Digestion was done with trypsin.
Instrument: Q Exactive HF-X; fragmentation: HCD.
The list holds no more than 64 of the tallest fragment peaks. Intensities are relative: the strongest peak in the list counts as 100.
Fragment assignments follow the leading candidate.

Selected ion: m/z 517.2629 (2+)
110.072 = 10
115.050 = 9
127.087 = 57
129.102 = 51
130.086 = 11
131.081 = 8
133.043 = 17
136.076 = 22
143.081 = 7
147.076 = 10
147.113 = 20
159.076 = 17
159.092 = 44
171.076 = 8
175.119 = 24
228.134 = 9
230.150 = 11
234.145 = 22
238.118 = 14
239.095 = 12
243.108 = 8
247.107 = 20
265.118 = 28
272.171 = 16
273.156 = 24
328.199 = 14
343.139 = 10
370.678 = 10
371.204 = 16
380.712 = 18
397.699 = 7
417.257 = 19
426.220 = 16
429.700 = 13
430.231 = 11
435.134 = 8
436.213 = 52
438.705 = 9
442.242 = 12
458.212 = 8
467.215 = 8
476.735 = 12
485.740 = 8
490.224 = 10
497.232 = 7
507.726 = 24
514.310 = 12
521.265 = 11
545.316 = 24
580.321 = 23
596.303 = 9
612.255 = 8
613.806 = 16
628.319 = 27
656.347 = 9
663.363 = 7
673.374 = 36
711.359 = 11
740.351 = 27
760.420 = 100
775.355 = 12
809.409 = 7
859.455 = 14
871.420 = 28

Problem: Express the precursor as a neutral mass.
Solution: 1032.511 Da, where the mass equals 2 times (m/z − 1.00728).

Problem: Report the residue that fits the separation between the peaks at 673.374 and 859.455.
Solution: Peak-to-peak difference 186.081; matches tryptophan (W), residue mass 186.079.

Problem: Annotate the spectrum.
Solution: 159.092 (imm(W)), 673.374 (y(4)+), 545.316 (y(3)+), 175.119 (y(1)+), 417.257 (y(2)+), 859.455 (y(5)+), 430.231 (y(5)++), 147.076 (a(2)+), 343.139 (b(3)-H2O+), 656.347 (y(4)-NH3+)

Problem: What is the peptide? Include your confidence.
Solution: SSWQQK(+114.04)R
Confidence: 99%
Runners-up: none close
Probable co-eluting peptide: TGTM(+15.99)WAHSK, 2+, precursor 517.74. Ions: 147.113 (y(1)+), 159.076 (b(2)+), 234.145 (y(2)+), 371.204 (y(3)+), 442.242 (y(4)+), 628.319 (y(5)+), 775.355 (y(6)+)